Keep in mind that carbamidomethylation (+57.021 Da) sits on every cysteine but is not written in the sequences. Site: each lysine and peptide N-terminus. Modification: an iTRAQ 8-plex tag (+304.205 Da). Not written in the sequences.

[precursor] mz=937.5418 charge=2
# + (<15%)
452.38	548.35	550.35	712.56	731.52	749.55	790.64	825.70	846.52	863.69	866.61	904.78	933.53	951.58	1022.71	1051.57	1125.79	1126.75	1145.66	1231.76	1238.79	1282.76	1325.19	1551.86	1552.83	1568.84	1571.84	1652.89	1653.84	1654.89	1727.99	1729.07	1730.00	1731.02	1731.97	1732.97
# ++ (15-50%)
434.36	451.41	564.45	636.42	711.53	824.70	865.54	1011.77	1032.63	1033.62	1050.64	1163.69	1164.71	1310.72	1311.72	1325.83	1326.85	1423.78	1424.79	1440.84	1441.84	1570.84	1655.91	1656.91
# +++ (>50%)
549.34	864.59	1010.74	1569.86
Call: EDSLDSVLFLK
Confidence in the match: 99%
Modifications: only the fixed ones; Elemental formula: C71[13C]14H140N18[15N]2O26; Calculated mass: 1873.0658 Da; Intensity explained: 76%; Bond coverage: 10 of 10
Peak assignments:
451.41 y(1)
564.45 y(2)
711.53 y(3)
824.70 y(4)
1010.74 y(6)
1125.79 y(7)
1238.79 y(8)
1325.83 y(9)
1440.84 y(10)
434.36 b(1)
549.34 b(2)
636.42 b(3)
749.55 b(4)
864.59 b(5)
951.58 b(6)
1050.64 b(7)
1163.69 b(8)
1310.72 b(9)
1423.78 b(10)
731.52 b(4)-H2O
846.52 b(5)-H2O
933.53 b(6)-H2O
1032.63 b(7)-H2O
1145.66 b(8)-H2O
1282.76 a(9)
452.38 y(1) isotope
550.35 b(2) isotope
712.56 y(3) isotope
825.70 y(4) isotope
865.54 b(5) isotope
1011.77 y(6) isotope
1033.62 b(7)-H2O isotope
1051.57 b(7) isotope
1126.75 y(7) isotope
1164.71 b(8) isotope
1311.72 b(9) isotope
1326.85 y(9) isotope
1424.79 b(10) isotope
1441.84 y(10) isotope

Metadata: The material is from Rattus rattus. Sample conditions: material: INS-1E insulinoma cells; strain: INS-1E. Protease used: trypsin. These are CID spectra acquired on LTQ Orbitrap Velos. Fragment m/z values are accurate only to about 0.5.